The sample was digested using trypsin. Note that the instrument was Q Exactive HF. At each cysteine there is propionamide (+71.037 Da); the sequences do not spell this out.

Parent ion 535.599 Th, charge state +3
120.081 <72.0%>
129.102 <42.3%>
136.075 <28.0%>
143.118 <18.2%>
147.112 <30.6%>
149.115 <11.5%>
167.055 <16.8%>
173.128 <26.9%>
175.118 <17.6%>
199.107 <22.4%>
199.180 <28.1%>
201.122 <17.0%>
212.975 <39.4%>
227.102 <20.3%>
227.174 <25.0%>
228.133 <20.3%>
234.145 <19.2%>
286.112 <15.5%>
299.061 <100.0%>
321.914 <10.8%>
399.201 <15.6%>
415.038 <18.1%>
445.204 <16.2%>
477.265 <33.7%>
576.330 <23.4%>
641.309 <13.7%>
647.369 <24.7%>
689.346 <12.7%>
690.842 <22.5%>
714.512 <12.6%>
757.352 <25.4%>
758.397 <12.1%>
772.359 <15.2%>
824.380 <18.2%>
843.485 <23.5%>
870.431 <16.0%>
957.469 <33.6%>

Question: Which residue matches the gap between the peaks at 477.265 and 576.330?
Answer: Taking the difference yields 99.065, in agreement with valine (V), residue mass 99.068.

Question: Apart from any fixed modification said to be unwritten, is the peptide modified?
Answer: No modifications to list.

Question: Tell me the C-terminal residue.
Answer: Lysine, written K.

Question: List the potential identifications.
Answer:
1. NGNLPEFGEAVATASK [almost certain]

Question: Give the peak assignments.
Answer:
120.08  imm F
129.10  y1-H2O
477.27  y5
147.11  y1
647.37  y7
576.33  y6
234.15  y2
399.20  b4
286.11  b3
772.36  b7
758.40  y8-H2O

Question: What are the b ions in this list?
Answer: b3, b4 and b7.

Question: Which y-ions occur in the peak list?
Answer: y1, y2, y5, y6 and y7.

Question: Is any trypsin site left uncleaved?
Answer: None were missed.

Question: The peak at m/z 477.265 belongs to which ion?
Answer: The peak at m/z 477.265 is the ion y5, which here means the last 5 residues (ATASK), charge 1+.